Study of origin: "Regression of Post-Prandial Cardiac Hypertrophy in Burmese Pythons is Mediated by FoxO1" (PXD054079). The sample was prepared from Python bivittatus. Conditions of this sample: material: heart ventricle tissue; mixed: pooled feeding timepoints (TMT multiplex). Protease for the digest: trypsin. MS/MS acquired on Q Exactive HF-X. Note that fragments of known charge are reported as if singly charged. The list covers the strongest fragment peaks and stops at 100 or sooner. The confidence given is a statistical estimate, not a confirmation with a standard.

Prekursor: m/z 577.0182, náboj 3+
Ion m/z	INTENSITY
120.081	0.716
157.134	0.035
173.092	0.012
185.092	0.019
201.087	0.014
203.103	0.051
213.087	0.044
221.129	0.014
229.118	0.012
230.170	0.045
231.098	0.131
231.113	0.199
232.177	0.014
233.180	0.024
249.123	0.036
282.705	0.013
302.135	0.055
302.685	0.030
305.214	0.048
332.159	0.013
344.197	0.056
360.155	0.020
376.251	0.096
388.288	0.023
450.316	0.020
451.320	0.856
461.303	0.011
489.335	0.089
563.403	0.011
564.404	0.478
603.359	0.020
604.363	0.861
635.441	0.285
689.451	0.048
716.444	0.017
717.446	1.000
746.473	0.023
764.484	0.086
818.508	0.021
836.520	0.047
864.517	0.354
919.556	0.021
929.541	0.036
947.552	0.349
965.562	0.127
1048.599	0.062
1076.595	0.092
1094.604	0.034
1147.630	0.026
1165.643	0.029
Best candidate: [+304.2071]-AIDLFTEAIK[+304.2071], probability 50%; or [+304.2071]-ALDLFTEAIK[+304.2071], probability 50%
Marked peaks (top candidate): 120.08 -> immonium F, 173.09 -> internal EA-CO, 201.09 -> internal EA, 203.10 -> internal TE-CO, 213.09 -> internal TE-H2O, 221.13 -> internal FT-CO, 229.12 -> internal ID, 231.10 -> internal TE, 231.11 -> internal FT-H2O, 249.12 -> internal FT, 282.71 -> y(2)^2, 302.14 -> internal TEA, 305.21 -> intact tag, 376.25 -> b(1), 451.32 -> y(1), 489.34 -> b(2), 564.40 -> y(2), 604.36 -> b(3), 635.44 -> y(3), 689.45 -> a(4), 717.45 -> b(4), 746.47 -> y(4)-H2O, 764.48 -> y(4), 836.52 -> a(5), 864.52 -> b(5), 947.55 -> b(6)-H2O, 965.56 -> b(6), 1076.60 -> b(7)-H2O, 1094.60 -> b(7), 1147.63 -> b(8)-H2O, 1165.64 -> b(8)